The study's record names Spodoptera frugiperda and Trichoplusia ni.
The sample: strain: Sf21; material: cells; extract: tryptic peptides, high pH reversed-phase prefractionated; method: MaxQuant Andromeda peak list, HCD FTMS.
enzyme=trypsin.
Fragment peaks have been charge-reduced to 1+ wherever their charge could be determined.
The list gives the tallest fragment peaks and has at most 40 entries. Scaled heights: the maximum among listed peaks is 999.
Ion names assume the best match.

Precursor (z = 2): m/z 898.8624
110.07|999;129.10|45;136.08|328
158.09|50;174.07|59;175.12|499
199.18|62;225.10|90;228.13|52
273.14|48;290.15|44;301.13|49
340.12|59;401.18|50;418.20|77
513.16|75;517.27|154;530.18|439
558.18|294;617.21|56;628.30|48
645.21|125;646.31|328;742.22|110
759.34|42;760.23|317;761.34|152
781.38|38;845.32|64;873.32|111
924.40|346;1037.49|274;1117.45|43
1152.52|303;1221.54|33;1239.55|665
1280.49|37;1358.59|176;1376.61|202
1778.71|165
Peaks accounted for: imm. H at 110.07, y10 at 1239.55, y1 at 175.12, a4 at 530.18, y7 at 924.40, imm. Y at 136.08, y5 at 646.31, b6 at 760.23, y9 at 1152.52, b4 at 558.18, y8 at 1037.49, y11 at 1376.61, y11-H2O at 1358.59, y4 at 517.27, y6 at 761.34, b5 at 645.21, b7 at 873.32, b6-H2O at 742.22, internal HS at 225.10, y3 at 418.20, a7 at 845.32, internal HSD at 340.12, a5 at 617.21, internal VQ at 228.13, y1-NH3 at 158.09, y3-NH3 at 401.18, internal YH at 301.13, y5-H2O at 628.30, y2 at 290.15, y10-H2O at 1221.54
Ranking:
#1 C[+57.0215]N[-17.0265]YHSDIYDEVQDR	75%